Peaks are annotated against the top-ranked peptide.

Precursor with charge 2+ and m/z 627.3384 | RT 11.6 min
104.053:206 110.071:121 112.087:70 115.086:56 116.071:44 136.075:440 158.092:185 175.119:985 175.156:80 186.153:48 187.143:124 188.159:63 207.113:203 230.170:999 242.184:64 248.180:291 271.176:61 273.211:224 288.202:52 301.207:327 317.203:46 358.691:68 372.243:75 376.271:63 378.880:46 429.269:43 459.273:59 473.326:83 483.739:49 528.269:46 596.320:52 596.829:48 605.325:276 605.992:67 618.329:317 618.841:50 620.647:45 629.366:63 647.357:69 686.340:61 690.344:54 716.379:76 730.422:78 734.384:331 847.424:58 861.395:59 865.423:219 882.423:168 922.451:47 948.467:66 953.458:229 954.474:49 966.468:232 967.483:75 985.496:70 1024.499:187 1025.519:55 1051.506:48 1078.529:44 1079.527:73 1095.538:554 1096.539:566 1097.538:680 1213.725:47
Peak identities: 175.119 is y1, 288.202 is y2, 882.423 is y8, 953.458 is y9, 301.207 is b1, 372.243 is b2, 459.273 is b3, 647.357 is b5, 734.384 is b6, 865.423 is b7, 966.468 is b8, 158.092 is y1-NH3, 271.176 is y2-NH3, 690.344 is y6-H2O, 716.379 is b6-H2O, 847.424 is b7-H2O, 948.467 is b8-H2O, 273.211 is a1, 618.329 is p-H2O++, 104.053 is imm M, 112.087 is imm R-NH3, 230.170 is intact tag
Top candidate: [TMT6plex]-AASSTSMTIR
Chance of being right: 99%
Runners-up: none in contention
Modified residues: a TMT 6/10/11-plex tag on the N-terminus; Formula: C48[13C]4H93N14[15N]O18S; Mass error: -2.1 ppm; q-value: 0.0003; Stretches of unproven order: S4-T5

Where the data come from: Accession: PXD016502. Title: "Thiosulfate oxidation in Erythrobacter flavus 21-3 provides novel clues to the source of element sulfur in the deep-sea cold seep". The sample was prepared from Qipengyuania flava. Conditions of this sample: strain: 21-3; genome: CP032228; material: cells; genotype: wild type; medium: 2216E marine broth in artificial seawater. Proteolysis was carried out with trypsin. Acquisition details: instrument Q Exactive Plus, fragmentation HCD.